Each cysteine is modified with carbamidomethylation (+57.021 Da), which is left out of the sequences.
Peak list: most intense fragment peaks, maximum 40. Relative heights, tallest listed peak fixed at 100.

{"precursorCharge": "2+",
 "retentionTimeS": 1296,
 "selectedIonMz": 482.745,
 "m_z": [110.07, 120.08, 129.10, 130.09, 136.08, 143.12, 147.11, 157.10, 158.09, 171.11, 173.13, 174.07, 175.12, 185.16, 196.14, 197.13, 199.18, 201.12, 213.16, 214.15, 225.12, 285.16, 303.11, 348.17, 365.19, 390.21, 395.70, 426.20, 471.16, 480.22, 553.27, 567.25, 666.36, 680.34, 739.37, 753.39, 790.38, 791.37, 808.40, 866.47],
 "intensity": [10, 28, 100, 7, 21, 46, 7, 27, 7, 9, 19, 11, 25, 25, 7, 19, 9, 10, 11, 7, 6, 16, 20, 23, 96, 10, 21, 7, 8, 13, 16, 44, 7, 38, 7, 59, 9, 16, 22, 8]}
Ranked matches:
1) GVQLSDW[+3.9949]R - probable
Modified residues: oxidation to kynurenine on W7
Matched intensity: 56%
Cleavages seen: 6 of 7
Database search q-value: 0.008
Protein: Mucin-5B (MUC5B, Q9HC84)
Location: 677-684
Protein's organism: Homo sapiens
Peak identities: 129.10 (a2) | 157.10 (b2) | 158.09 (y1-NH3) | 173.13 (int(LS-CO)) | 175.12 (y1) | 201.12 (int(LS)) | 285.16 (b3) | 348.17 (y2-NH3) | 365.19 (y2) | 395.70 (y6-H2O^2) | 480.22 (y3) | 567.25 (y4) | 680.34 (y5) | 791.37 (y6-NH3) | 808.40 (y6)

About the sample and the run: The sample was obtained from Homo sapiens. Sample conditions: material: sputum. Enzyme: trypsin. Acquired on Q Exactive HF.